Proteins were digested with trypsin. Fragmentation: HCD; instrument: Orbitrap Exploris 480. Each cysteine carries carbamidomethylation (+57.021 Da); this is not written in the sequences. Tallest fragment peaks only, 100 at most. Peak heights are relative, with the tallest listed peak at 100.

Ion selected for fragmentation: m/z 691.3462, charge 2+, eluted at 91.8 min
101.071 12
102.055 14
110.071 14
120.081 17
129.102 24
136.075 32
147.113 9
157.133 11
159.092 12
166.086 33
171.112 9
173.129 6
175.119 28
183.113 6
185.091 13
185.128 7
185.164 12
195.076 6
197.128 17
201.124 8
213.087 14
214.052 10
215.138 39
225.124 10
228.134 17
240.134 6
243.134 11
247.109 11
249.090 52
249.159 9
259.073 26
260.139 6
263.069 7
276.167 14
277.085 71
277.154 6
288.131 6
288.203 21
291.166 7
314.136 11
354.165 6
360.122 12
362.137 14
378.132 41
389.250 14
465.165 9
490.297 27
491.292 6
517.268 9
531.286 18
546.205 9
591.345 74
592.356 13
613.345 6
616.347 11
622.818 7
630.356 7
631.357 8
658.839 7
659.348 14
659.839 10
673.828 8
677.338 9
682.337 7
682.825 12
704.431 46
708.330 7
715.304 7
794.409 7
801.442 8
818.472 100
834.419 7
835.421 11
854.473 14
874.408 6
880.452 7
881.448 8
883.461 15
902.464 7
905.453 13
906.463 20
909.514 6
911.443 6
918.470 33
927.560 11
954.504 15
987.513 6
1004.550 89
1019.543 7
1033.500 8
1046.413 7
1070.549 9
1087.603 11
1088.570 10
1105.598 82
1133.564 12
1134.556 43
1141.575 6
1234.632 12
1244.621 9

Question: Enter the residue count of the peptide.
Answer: It contains 11 residues.

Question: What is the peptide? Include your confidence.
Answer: M(+15.99)ETWNLTTLTR - 99%

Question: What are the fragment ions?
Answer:
* 818.47 = y7
* 1004.55 = y8
* 1105.60 = y9
* 591.35 = y5
* 277.09 = b2
* 249.09 = a2
* 704.43 = y6
* 378.13 = b3
* 215.14 = internal LT
* 175.12 = y1
* 490.30 = y4
* 259.07 = b2-H2O
* 228.13 = internal NL
* 197.13 = internal LT-H2O
* 276.17 = y2
* 213.09 = b2-CH4SO
* 102.06 = imm(E)
* 389.25 = y3
* 360.12 = b3-H2O
* 1234.63 = y10
* 682.83 = precursor-NH3²⁺
* 159.09 = imm(W)
* 314.14 = b3-CH4SO
* 1088.57 = y9-NH3
* 546.21 = b4-H2O
* 801.44 = y7-NH3
* 682.34 = precursor-H2O²⁺
* 288.13 = internal TW
* 260.14 = internal TW-CO
Probable second peptide in the scan: VM(+15.99)DLADLDSLSGK/2 at m/z 690.34, with y1 147.11, b2 247.11, y3 291.17, b3 362.14, y8 834.42, y9 905.45, y11 1133.56